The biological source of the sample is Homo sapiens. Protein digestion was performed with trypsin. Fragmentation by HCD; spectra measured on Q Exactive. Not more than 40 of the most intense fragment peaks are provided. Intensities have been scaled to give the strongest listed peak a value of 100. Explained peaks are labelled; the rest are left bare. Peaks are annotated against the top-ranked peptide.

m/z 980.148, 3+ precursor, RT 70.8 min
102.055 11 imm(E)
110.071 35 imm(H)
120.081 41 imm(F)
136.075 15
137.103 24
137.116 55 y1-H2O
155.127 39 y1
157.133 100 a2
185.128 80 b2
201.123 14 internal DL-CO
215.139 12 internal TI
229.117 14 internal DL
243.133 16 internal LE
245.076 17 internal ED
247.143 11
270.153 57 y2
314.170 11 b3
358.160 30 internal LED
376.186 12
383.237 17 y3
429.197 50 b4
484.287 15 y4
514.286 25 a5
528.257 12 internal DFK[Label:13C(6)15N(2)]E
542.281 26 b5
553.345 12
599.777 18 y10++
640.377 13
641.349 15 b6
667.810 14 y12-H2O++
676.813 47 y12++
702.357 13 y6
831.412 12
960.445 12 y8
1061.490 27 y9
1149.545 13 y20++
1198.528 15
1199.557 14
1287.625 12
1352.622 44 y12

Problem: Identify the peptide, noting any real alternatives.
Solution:
- ALEDLVDFK[Label:13C(6)15N(2)]ELFSAPGHTEESMTIDK[Label:13C(6)15N(2)] [high]

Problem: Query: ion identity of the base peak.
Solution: mz=157.133; ion=a2; description=the first 2 residues (AL), charge 1+, minus CO